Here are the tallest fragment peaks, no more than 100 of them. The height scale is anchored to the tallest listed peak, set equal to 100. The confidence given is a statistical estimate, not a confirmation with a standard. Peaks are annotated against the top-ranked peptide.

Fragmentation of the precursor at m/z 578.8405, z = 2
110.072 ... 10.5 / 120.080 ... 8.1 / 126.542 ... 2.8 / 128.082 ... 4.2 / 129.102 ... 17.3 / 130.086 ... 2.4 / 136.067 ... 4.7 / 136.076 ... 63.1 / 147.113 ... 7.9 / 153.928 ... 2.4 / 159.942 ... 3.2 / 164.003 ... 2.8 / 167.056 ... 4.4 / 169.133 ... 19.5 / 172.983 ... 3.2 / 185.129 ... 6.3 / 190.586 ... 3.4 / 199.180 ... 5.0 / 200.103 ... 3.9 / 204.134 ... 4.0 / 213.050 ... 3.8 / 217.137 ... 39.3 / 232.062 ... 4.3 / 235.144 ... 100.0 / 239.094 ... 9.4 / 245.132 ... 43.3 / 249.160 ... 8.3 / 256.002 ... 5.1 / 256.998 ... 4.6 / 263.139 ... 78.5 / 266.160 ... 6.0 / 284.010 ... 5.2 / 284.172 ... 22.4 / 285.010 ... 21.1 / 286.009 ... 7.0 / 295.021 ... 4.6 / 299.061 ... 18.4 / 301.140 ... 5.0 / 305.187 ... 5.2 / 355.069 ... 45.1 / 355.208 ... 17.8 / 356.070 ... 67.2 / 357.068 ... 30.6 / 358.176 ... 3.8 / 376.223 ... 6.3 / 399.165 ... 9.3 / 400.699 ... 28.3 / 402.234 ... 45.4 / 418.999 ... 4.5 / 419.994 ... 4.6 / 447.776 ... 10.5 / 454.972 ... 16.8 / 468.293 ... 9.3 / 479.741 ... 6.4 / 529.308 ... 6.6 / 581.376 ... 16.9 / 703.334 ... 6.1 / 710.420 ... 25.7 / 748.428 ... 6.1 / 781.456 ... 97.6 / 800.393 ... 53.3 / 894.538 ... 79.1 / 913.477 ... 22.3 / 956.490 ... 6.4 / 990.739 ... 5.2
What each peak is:
235.144 → a2
781.456 → y7
894.538 → y8
263.139 → b2
136.076 → immonium Y
710.420 → y6
284.172 → y2
355.208 → y3
129.102 → y1-H2O
581.376 → y5
447.776 → y8(2+)
110.072 → immonium H
468.293 → y4
147.113 → y1
529.308 → y9(2+)
376.223 → b3
185.129 → internal IA
266.160 → y2-H2O
130.086 → y1-NH3
Candidate peptides: {"VYIAELLAHK": "almost certain"}
Elemental formula: C55H89N13O14
Precursor mass error: +1.1 ppm
Protein match: Serum paraoxonase/arylesterase 1 (PON1, P27169)
Position in protein: 235-244
Species: Homo sapiens
Observed mass: 1155.666 Da
Order not shown by the fragments: none

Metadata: Species sampled: Homo sapiens. The data were collected using HCD fragmentation.